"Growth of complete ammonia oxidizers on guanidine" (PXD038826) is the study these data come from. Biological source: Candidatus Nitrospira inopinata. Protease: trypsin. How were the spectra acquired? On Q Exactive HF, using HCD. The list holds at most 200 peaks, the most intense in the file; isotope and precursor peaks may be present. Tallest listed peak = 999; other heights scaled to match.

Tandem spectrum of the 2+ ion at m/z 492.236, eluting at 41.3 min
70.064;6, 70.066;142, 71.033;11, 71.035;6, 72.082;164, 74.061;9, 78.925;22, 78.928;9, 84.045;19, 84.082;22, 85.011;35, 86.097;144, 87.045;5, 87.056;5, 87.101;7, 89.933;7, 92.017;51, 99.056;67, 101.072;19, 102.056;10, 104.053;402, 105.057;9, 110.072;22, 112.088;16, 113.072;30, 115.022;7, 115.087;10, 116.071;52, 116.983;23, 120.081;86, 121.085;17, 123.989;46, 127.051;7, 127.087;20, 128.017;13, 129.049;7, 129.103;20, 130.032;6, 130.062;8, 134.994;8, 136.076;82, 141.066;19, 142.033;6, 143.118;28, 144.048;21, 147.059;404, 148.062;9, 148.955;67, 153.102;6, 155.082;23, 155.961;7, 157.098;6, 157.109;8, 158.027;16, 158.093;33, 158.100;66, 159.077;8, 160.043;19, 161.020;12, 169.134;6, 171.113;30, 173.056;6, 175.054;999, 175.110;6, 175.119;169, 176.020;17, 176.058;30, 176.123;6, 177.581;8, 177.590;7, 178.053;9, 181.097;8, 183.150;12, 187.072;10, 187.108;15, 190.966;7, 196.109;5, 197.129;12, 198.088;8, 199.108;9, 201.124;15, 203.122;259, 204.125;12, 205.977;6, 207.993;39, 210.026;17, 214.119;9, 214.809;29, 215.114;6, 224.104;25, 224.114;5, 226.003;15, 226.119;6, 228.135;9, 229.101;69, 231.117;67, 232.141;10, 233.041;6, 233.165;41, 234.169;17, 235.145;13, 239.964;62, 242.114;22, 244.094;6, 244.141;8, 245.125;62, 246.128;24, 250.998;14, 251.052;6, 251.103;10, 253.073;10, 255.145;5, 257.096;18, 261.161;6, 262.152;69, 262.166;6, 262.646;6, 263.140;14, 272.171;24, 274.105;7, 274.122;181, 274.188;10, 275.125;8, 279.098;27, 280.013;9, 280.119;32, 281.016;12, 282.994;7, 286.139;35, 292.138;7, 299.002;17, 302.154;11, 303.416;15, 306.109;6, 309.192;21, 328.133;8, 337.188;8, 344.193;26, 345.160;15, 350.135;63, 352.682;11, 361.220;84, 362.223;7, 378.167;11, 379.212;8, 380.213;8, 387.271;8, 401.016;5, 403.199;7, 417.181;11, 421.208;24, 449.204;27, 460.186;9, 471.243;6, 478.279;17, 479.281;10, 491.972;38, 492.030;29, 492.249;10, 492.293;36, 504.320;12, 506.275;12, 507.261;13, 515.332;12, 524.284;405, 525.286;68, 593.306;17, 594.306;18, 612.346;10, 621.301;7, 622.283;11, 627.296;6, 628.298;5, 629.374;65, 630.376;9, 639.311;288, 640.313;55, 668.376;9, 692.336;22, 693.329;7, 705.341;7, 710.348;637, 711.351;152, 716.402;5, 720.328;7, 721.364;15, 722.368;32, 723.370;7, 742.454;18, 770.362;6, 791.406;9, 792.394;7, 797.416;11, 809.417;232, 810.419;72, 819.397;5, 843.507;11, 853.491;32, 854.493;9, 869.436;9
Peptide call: [+43.0058]-MVADYVSR
Confidence: 90%
Other possibilities: none
Molecular formula: C41H66N12O14S | Intensity explained: 63% | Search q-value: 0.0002
Identified fragments: 175.119 [y1], 262.152 [y2], 361.220 [y3], 524.284 [y4], 262.646 [y4(2+)], 639.311 [y5], 710.348 [y6], 809.417 [y7], 175.054 [b1], 274.122 [b2], 345.160 [b3], 460.186 [b4], 157.109 [y1-18], 158.093 [y1-17], 244.141 [y2-18], 245.125 [y2-17], 344.193 [y3-17], 506.275 [y4-18], 507.261 [y4-17], 621.301 [y5-18], 622.283 [y5-17], 692.336 [y6-18], 791.406 [y7-18], 792.394 [y7-17], 147.059 [a1], 143.118 [int VA-28], 159.077 [int AD-28], 171.113 [int VA], 187.072 [int AD], 187.108 [int VS], 235.145 [int YV-28], 251.103 [int DY-28], 263.140 [int YV], 279.098 [int DY], 286.139 [int VAD], 350.135 [int ADY], 378.167 [int DYV], 449.204 [int VADY], 72.082 [Imm-V], 104.053 [Imm-M], 112.088 [Imm-R-17], 136.076 [Imm-Y], 105.057 [Imm-M isotope], 148.062 [a1 isotope], 176.123 [y1 isotope], 246.128 [y2-17 isotope], 275.125 [b2 isotope], 362.223 [y3 isotope], 525.286 [y4 isotope], 640.313 [y5 isotope], 711.351 [y6 isotope], 810.419 [y7 isotope]